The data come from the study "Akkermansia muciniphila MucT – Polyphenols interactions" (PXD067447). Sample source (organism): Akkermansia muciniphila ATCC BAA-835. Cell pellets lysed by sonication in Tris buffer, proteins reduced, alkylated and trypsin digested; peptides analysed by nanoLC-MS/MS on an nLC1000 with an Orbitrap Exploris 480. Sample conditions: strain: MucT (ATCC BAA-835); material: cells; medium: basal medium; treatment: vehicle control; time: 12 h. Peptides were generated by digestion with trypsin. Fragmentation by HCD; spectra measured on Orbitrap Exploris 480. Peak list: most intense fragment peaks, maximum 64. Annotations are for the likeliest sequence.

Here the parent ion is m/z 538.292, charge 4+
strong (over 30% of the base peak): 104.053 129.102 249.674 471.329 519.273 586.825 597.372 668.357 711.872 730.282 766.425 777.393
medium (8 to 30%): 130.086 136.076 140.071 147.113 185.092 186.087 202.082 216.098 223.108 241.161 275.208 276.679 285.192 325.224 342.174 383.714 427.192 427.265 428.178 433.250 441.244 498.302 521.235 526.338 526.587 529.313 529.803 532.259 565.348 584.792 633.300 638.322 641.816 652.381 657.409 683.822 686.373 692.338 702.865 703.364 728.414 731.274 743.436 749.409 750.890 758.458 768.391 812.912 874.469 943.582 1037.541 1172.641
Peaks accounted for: y1 147.113; y2 275.208; y4 471.329; y5 657.409; y6 758.458; y9++ 529.313; y10 1172.641; y10++ 586.825; y11++ 668.357; y12++ 711.872; y13++ 777.393; y14++ 812.912; b4 427.265; b5 526.338; b6 597.372; b7 728.414; y1-H2O 129.102; y1-NH3 130.086; y12-H2O++ 702.865; y12-NH3++ 703.364; y13-H2O++ 768.391; internal GQ 186.087; internal PVK 325.224; M immonium 104.053; Y immonium 136.076
Best hit: IKGQVAMSYDNGKTWPVKK
How sure: confident, 99%
Other possibilities: none close
PTMs: none; Elemental formula: C97H156N26O27S; Share of listed intensity explained: 56%; Backbone bonds with an ion: 12 of 18; Source protein: exo-alpha-sialidase (Amuc_0625, B2UPI5); Position in protein: 339-357; Measured neutral mass: 2149.139 Da
Probably mixed in: QTTNMGDVNSYVRK, charge 3, m/z 538.26; its peaks: y4 565.348; y5 652.381; y6 766.425; y9 1037.541